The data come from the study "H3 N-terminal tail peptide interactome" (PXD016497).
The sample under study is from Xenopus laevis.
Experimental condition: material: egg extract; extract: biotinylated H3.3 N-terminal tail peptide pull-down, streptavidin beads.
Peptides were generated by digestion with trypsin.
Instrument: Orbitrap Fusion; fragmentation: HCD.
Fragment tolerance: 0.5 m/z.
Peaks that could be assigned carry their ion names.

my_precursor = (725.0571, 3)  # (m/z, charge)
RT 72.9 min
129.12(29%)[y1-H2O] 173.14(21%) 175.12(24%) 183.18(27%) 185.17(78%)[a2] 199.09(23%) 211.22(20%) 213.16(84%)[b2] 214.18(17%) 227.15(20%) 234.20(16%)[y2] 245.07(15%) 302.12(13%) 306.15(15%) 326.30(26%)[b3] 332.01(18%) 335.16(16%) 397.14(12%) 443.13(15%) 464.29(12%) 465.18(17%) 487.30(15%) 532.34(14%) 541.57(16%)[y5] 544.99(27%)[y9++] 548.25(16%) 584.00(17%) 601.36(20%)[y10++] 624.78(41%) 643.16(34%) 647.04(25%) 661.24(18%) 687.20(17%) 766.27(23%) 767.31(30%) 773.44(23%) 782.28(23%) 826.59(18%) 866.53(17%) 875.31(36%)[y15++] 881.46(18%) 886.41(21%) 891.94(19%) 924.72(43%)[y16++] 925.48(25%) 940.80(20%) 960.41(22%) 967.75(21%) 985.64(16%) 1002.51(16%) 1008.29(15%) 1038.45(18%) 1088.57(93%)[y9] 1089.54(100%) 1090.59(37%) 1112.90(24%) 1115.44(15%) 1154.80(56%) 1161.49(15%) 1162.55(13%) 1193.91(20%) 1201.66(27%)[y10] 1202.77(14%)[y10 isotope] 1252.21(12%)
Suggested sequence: VLIVSDESELPYMRPPLSK - 90%
Chemical formula: C98H161N23O30S; Monoisotopic mass: 2172.1500 Da; Mass error: -0.3 ppm; Explained intensity: 31%; Bonds covered: 7 of 18; Source protein: Apoptosis-inducing factor 1, mitochondrial (aifm1.L, A0A1L8F6P6); Location: 182-200; Species: Xenopus laevis